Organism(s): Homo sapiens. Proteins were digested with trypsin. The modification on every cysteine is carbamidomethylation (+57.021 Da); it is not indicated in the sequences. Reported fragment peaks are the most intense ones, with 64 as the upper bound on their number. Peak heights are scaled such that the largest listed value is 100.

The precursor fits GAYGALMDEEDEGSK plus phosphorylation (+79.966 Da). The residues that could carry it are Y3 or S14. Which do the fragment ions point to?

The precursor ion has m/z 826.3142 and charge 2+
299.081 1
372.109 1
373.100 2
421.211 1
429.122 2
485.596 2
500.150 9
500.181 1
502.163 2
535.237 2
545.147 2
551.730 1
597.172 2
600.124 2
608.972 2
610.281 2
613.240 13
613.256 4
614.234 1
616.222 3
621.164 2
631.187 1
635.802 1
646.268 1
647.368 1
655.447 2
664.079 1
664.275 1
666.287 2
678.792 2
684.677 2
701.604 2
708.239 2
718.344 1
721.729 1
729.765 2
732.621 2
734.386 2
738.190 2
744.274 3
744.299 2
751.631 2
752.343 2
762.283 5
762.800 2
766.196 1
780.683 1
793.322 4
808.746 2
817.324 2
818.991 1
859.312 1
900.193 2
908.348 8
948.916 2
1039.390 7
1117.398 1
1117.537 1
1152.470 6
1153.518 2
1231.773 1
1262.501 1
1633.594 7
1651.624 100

Ion evidence (b5 at 500.150, b6 at 613.240 and y8 at 908.348) fits Y3, not S14. The answer is Y3, corresponding to GAY(+79.97)GALMDEEDEGSK.

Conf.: high
Peak labels: 429.122 (b4); 500.150 (b5); 535.237 (y5); 613.240 (b6); 646.268 (y6-H2O); 664.275 (y6); 744.274 (b7); 762.283 (y13²⁺); 793.322 (y7); 859.312 (b8); 908.348 (y8); 1039.390 (y9); 1117.398 (b10); 1152.470 (y10); 1262.501 (y12-H2O); 1651.624 (parent)